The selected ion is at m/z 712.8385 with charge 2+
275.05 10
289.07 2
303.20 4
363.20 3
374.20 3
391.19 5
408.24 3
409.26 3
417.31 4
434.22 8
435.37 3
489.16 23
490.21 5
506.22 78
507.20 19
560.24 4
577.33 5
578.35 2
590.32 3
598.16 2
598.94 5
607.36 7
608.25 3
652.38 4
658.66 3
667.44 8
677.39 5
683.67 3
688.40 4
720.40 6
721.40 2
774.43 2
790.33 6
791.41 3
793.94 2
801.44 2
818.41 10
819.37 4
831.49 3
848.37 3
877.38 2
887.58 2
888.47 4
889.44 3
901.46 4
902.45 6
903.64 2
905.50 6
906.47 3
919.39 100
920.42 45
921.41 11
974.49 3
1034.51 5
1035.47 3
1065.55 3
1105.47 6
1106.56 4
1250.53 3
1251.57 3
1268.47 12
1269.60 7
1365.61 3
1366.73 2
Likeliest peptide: RYADAQLSC[Carbamidomethyl]QGR
Probability: 0.99
Elemental formula: C57H93N21O20S
Monoisotopic mass: 1423.6626 Da
Matched intensity: 78%
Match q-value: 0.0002
Residues the ladder does not order: Q10-R12
Interpreted peaks: 303.20 b2-NH3 | 363.20 a3 | 374.20 b3-NH3 | 391.19 b3 | 489.16 b4-NH3 | 490.21 b4-NH3 isotope | 506.22 b4 | 507.20 b4 isotope | 560.24 b5-NH3 | 577.33 b5 | 578.35 b5 isotope | 590.32 y5-NH3 | 607.36 y5 | 608.25 y5 isotope | 720.40 y6 | 721.40 y6 isotope | 801.44 b7-NH3 | 818.41 b7 | 819.37 b7 isotope | 848.37 y7 | 887.58 b8-H2O | 888.47 b8-NH3 | 901.46 y8-H2O | 902.45 y8-NH3 | 903.64 y8-NH3 isotope | 905.50 b8 | 906.47 b8 isotope | 919.39 y8 | 920.42 y8 isotope | 1034.51 y9 | 1035.47 y9 isotope | 1065.55 b9 | 1105.47 y10 | 1106.56 y10 isotope | 1268.47 y11 | 1269.60 y11 isotope

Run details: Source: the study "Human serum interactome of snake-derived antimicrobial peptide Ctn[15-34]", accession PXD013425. Sample source (organism): Homo sapiens. The peptides result from digestion with trypsin. Mass spectrometer: LTQ Orbitrap Velos. Fragmentation method: CID. Expect fragment mass errors of up to 0.5 m/z.